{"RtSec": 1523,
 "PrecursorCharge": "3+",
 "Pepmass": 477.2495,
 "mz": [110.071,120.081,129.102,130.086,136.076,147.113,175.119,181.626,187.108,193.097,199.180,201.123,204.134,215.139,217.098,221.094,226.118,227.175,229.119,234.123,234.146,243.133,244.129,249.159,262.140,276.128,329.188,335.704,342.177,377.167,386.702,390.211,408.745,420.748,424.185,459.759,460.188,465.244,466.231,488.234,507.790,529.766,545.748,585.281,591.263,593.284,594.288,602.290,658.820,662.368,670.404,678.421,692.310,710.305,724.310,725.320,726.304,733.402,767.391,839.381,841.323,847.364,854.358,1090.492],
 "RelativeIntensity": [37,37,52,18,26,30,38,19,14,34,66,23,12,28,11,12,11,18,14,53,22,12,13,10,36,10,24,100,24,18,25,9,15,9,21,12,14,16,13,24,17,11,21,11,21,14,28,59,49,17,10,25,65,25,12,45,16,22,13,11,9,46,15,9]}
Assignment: IILDKHEDTMSK
ID confidence: secure
PTMs: none
Elemental formula: C61H104N16O21S
Mass error: -1.1 ppm
Matched intensity: 31%
Stretches of unproven order: E7-D8, T9-M10
Fragment ions:
110.07: Imm-H
129.10: y(1)-H2O
130.09: y(1)-NH3
147.11: y(1)
199.18: a(2)
227.18: b(2)
234.15: y(2)
424.19: y(7)^2+
466.23: y(4)
488.23: y(8)^2+
545.75: y(9)^2+
593.28: y(10)-H2O^2+
602.29: y(10)^2+
710.31: y(6)
847.36: y(7)
1090.49: y(9)

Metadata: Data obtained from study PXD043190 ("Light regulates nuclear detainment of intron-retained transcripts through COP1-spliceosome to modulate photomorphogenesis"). Species: Arabidopsis thaliana. The sample: genotype: DCS3 overexpression (HA tag); treatment: immunoprecipitation bait DCS3 (HA tag). Enzyme: trypsin. Precursors were fragmented using HCD; instrument: Orbitrap Fusion.